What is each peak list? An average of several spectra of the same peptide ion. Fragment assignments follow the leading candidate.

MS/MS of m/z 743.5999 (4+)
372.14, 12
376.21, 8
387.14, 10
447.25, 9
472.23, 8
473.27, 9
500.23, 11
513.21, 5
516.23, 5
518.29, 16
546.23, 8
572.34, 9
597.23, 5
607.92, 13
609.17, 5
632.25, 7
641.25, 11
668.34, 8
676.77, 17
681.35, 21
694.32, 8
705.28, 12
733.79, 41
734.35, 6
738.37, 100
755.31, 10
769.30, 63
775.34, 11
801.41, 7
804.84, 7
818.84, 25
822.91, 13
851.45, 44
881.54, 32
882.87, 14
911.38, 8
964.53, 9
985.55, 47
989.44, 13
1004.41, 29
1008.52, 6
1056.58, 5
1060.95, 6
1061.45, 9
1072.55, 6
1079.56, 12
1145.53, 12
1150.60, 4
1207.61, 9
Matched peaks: 372.14 [int(QGAD)], 376.21 [y4], 447.25 [y5], 513.21 [b17^3], 518.29 [y6], 546.23 [b18^3], 607.92 [b20^3], 632.25 [b13-H2O^2], 641.25 [b13^2], 668.34 [y14^2], 676.77 [b14^2], 681.35 [y7], 705.28 [b15^2], 733.79 [b16^2], 738.37 [y8], 769.30 [b17^2], 801.41 [y18-H2O^2], 818.84 [b18^2], 851.45 [y9], 882.87 [b19^2], 911.38 [b20^2], 964.53 [y10], 1004.41 [b22^2], 1060.95 [b23^2], 1061.45 [b23^2 iso1], 1079.56 [y11], 1150.60 [y12], 1207.61 [y13]
Call: DNDGHGTHTSSTAAGGAVQGADLLGYAAGTAK
Probability: 0.99
PTMs: none
Theoretical neutral mass: 2970.3704 Da
Share of listed intensity explained: 69%
Bond coverage: 16 of 31

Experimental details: Sampled organism(s): Zea mays. The experiment used CID for fragmentation.